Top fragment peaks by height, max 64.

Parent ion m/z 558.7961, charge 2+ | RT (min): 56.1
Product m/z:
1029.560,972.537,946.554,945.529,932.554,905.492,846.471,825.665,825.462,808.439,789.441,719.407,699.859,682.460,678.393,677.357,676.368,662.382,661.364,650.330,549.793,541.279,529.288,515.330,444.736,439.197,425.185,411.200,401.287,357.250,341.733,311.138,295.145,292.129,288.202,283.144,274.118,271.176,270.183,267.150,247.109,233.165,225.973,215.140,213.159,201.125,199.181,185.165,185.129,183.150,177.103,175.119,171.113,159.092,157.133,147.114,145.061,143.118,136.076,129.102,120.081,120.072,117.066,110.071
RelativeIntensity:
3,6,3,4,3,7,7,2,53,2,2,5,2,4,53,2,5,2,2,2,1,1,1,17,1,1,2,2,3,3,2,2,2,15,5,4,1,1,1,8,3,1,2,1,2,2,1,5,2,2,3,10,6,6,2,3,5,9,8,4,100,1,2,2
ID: SGFFYNIIR (99%)
Mods: none
Cleavages seen: 8 of 8
Assignments:
  175.12 y(1)
  288.20 y(2)
  401.29 y(3)
  515.33 y(4)
  678.39 y(5)
  825.46 y(6)
  972.54 y(7)
  1029.56 y(8)
  145.06 b(2)
  292.13 b(3)
  439.20 b(4)
  271.18 y(2)-NH3
  661.36 y(5)-NH3
  808.44 y(6)-NH3
  274.12 b(3)-H2O
  117.07 a(2)
  411.20 a(4)
  549.79 prec-H2O 2+
  267.15 internal FF-CO
  283.14 internal FY-CO
  295.15 internal FF
  311.14 internal FY
  425.19 internal FYN
  120.08 immonium F
  136.08 immonium Y

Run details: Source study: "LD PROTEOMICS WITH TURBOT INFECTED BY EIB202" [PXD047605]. Organism(s): Scophthalmus maximus. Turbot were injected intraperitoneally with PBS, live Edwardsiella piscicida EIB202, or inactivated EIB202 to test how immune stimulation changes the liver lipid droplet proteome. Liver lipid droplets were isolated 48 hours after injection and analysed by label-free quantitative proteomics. Sample conditions: material: liver lipid droplets; time: 48 hours post-injection; treatment: PBS injection (control). Digestion: trypsin. Acquisition: HCD on Q Exactive HF.